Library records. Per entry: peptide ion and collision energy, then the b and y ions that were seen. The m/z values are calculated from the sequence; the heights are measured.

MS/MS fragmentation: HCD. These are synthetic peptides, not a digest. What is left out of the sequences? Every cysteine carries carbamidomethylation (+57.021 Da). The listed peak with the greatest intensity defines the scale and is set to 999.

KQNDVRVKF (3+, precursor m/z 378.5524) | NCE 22
166.09 86 y1
257.16 4 b2
294.18 9 y2
324.71 999 y5++
371.20 13 b3
420.74 15 b7++
439.25 30 y7++
484.79 102 b8++
486.23 393 b4
503.28 94 y8++
549.35 10 y4
648.42 5 y5
840.47 14 b7
877.49 4 y7

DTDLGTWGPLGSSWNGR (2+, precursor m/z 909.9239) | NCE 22
232.14 49 y2
332.11 105 b3
346.18 41 y3
445.19 126 b4
502.21 97 b5
532.26 54 y4
603.26 242 b6
619.29 100 y5
687.83 104 y13++
706.33 92 y6
744.37 110 y14++
763.35 250 y7
789.34 308 b7
846.36 213 b8
973.48 467 y9
1030.51 999 y10
1056.50 85 b10
1113.52 31 b11
1216.59 319 y11
1317.63 119 y12
1374.65 189 y13

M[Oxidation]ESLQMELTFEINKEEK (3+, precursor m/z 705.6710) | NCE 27
147.11 241 y1
276.16 256 y2
277.09 416 b2
364.12 135 b3
405.20 46 y3
518.77 109 y8++
569.29 196 y9++
605.26 82 b5
625.83 203 y10++
647.34 166 y5
690.36 252 y11++
736.30 79 b6
755.88 617 y12++
760.42 179 y6
819.91 394 y13++
865.34 79 b7
876.45 267 y14++
889.46 233 y7
919.96 999 y15++
984.49 199 y16++
1036.53 338 y8
1079.47 41 b9
1137.58 306 y9
1250.66 126 y10
1510.75 47 y12

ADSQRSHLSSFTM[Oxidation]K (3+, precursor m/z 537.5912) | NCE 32
147.11 237 y1
187.07 218 b2
294.15 165 y2
391.68 999 b7++
395.20 154 y3
448.22 458 b8++
483.74 24 y8++
491.74 285 b9++
535.25 162 b10++
542.26 84 y4
558.26 75 b5
605.31 58 y10++
608.79 87 b11++
629.30 288 y5
645.30 158 b6
669.34 63 y11++
712.85 414 y12++
716.33 819 y6
732.83 62 b13++
770.36 167 y13++
782.35 804 b7
829.41 246 y7
895.44 70 b8
982.47 28 b9

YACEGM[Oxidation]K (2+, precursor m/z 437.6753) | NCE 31
147.11 554 y1
351.17 190 y3
480.21 171 y4
640.24 999 y5
711.28 905 y6

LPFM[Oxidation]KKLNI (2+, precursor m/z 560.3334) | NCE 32
132.10 14 y1
211.14 89 b2
246.14 64 y2
358.21 21 b3
359.23 11 y3
381.22 26 b6++
381.73 15 y6++
437.76 20 b7++
455.26 123 y7++
487.32 56 y4
494.79 100 b8++
503.79 999 y8++
505.25 13 b4
615.42 65 y5
633.34 16 b5
761.44 73 b6
762.45 104 y6
874.52 28 b7
909.52 130 y7
988.56 6 b8
1006.58 48 y8

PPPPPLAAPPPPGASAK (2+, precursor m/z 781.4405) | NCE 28
147.11 44 y1
195.11 87 b2
218.15 18 y2
305.18 28 y3
411.23 14 y9++
530.29 14 y6
587.33 65 y13++
627.35 29 y7
635.86 322 y14++
684.39 999 y15++
724.40 48 y8
732.91 452 y16++
741.43 69 b8
821.45 194 y9
838.48 20 b9
892.49 41 y10
1173.66 55 y13
1270.72 52 y14
1367.77 80 y15

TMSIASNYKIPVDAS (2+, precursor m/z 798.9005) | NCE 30
106.05 36 y1
177.09 135 y2
233.10 639 b2
292.11 51 y3
320.13 581 b3
433.21 79 b4
488.24 999 y5
504.25 88 b5
601.32 138 y6
705.32 32 b7
729.41 152 y7
868.39 99 b8
892.48 110 y8
996.48 94 b9
1006.52 97 y9
1093.55 246 y10
1109.57 519 b10
1164.59 238 y11
1206.62 30 b11
1277.67 48 y12
1305.69 72 b12
1364.71 77 y13
1420.71 39 b13

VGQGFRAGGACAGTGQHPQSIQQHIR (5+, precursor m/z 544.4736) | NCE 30
157.10 185 b2
175.12 55 y1
213.13 39 y3++
288.20 58 y2
425.26 149 y3
510.60 43 y13+++
529.61 163 y14+++
553.29 233 y15+++
553.81 341 y9++
606.63 74 y16+++
622.34 77 y10++
681.38 181 y5
714.88 260 y12++
716.38 60 b7
765.40 193 y13++
793.91 999 y14++
812.07 413 y23+++
829.43 669 y15++
830.43 370 b9
901.46 152 b10
909.44 57 y16++
1106.61 366 y9

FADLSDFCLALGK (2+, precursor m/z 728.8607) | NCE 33
147.11 83 y1
204.13 295 y2
219.11 397 b2
317.22 224 y3
334.14 999 b3
388.26 260 y4
447.22 41 b4
501.34 112 y5
534.26 36 b5
649.28 26 b6
661.37 123 y6
808.44 171 y7
923.47 201 y8
1010.50 476 y9
1123.58 116 y10
1238.61 226 y11
1309.65 73 y12

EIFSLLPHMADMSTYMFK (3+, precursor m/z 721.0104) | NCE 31
147.11 118 y1
243.13 248 b2
294.18 232 y2
425.22 55 y3
681.29 383 y11++
689.33 34 y5
729.81 999 y12++
776.36 39 y6
786.36 213 y13++
787.37 47 b14++
842.90 41 y14++
886.41 220 y15++
907.41 47 y7
959.95 198 y16++
1022.43 101 y8
1093.47 240 y9
1224.51 271 y10
1458.62 267 y12